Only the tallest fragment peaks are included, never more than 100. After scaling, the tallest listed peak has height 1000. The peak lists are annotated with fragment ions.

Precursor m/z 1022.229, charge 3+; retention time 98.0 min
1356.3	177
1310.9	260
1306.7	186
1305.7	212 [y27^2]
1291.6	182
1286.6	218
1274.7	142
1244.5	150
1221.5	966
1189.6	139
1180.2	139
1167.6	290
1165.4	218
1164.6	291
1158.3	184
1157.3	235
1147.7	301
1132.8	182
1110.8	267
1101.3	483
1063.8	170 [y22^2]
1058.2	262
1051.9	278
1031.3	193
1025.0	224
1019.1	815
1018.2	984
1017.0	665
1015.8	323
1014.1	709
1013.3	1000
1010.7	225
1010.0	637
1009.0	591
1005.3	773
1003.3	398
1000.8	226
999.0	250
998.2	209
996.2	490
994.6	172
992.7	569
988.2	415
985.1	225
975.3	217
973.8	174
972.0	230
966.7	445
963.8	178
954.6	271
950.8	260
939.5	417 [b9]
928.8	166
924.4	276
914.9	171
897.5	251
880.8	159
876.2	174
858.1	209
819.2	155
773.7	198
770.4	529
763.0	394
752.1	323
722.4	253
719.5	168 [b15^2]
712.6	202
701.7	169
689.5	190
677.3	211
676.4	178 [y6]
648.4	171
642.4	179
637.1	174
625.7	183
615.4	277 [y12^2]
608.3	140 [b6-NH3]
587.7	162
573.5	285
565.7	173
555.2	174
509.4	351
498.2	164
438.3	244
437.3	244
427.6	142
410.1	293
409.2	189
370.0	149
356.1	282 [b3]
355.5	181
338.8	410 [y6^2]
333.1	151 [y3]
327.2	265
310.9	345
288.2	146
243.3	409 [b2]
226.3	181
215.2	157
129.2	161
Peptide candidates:
#1 QNLVAVLSNGTAVLGLGDIGPLASKPVM[Oxidation]EGK (85%)
Calculated mass: 3063.6638 Da | Share of listed intensity explained: 10% | Bond coverage: 8 of 30 | Precursor neutral mass: 3063.665 Da

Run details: Sample species: Methylorubrum extorquens PA1. The sample: strain: PA1; material: bacterial cells; setting: in planta (Arabidopsis thaliana phyllosphere). enzyme=trypsin. Which instrument and fragmentation? Orbitrap Fusion and HCD. Low-resolution MS/MS; allow 0.5 m/z on fragment masses.